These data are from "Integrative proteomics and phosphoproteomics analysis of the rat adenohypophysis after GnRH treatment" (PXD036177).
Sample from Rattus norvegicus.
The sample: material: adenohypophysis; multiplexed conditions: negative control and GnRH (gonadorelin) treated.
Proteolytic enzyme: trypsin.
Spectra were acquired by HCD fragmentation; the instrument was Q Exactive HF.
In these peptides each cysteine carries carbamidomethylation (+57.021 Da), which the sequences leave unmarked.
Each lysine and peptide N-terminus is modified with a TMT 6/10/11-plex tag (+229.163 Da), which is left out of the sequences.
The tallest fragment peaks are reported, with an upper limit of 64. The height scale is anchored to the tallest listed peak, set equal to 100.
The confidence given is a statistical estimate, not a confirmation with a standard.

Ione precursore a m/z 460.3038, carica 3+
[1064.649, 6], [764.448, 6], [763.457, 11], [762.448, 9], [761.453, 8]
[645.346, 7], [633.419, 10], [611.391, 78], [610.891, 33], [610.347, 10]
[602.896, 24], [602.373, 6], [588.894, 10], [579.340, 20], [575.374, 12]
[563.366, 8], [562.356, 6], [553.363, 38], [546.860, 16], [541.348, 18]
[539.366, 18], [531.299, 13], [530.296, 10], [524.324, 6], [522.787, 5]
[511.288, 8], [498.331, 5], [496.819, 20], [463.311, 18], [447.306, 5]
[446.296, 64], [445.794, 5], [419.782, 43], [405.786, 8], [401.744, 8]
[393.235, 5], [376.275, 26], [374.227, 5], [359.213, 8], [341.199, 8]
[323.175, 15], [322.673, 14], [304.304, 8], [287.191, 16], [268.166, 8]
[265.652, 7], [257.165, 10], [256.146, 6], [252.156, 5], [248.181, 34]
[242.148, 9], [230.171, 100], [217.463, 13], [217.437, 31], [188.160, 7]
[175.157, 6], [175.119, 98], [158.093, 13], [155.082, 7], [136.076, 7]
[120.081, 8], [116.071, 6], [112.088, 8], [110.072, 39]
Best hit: GPPKPGIVR (99%)
Calculated mass: 1377.8862 Da
Mass error: +2.4 ppm
Matched intensity: 38%
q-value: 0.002
Neutral mass: 1377.890 Da
Matched peaks:
intact tag 230.171
y1 175.119
b4^2 419.782
b7^2 553.363
b8^2 602.896
b6^2 496.819
y5 541.348
b1 287.191
y8^2 546.860
y1-NH3 158.093
y2-NH3 257.165
imm(R-NH3) 112.088
internal PGI 268.166
y5-NH3 524.324
y7^2 498.331